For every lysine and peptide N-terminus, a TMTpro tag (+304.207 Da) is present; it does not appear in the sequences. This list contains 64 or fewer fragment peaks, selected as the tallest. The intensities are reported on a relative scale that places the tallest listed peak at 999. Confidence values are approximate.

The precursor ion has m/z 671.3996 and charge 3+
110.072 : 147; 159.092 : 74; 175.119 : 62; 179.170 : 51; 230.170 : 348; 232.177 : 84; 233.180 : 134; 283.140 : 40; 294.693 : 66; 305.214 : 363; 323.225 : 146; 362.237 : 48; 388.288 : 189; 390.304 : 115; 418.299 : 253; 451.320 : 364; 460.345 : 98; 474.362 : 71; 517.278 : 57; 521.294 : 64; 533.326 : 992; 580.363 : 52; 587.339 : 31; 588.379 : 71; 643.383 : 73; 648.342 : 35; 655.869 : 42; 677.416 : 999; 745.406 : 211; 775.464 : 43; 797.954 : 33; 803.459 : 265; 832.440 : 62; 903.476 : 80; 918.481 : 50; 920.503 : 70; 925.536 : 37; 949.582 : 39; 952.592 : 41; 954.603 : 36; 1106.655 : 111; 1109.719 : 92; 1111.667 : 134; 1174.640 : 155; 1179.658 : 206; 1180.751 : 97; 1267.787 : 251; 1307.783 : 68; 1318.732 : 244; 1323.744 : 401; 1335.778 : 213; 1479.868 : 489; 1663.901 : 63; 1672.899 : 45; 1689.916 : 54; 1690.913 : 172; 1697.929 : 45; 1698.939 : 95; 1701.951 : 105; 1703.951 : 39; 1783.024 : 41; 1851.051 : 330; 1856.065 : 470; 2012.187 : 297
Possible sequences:
  LDPDSAKPEK	99%
Chemical formula: C71[13C]21H153N15[15N]6O27
Theoretical neutral mass: 2011.1771 Da
Precursor mass error: -0.1 ppm
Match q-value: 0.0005
Species: Homo sapiens
Precursor neutral mass: 2011.177 Da
Stretches of unproven order: P3-D4
Peaks accounted for: 305.21 intact tag | 390.30 a1 | 418.30 b1 | 451.32 y1 | 533.33 b2 | 580.36 y2 | 677.42 y3 | 745.41 b4 | 797.95 y9^2 | 803.46 internal-PDSAK | 832.44 b5 | 903.48 b6 | 1109.72 y4 | 1180.75 y5 | 1267.79 y6 | 1307.78 a7 | 1335.78 b7 | 1479.87 y8 | 2012.19 precursor

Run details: Sample from Homo sapiens. Digestion enzyme: trypsin. Recorded on Q Exactive HF-X. Peaks come from MaxQuant's processed lists, in which most multiply charged fragments are given as 1+.